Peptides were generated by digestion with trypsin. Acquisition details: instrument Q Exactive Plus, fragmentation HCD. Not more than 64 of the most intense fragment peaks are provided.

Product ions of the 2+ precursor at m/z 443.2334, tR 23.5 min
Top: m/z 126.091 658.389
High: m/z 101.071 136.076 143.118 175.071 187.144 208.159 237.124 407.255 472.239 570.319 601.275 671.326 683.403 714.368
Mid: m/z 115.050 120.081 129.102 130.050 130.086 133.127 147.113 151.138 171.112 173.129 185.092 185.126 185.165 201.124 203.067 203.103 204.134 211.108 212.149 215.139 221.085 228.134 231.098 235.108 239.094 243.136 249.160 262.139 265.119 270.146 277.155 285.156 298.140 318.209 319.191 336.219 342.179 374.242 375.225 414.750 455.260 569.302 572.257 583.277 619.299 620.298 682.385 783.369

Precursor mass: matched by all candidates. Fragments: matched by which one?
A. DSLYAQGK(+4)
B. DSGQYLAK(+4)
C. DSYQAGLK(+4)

A

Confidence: almost certain
Fragment assignments:
imm. Q: 101.071
y1-H2O: 133.127
imm. Y: 136.076
y1: 151.138
a2: 175.071
b2: 203.067
y4++: 204.134
y2: 208.159
b3-H2O: 298.140
y3-H2O: 318.209
y3-NH3: 319.191
y3: 336.219
y4: 407.255
y5: 570.319
y6: 683.403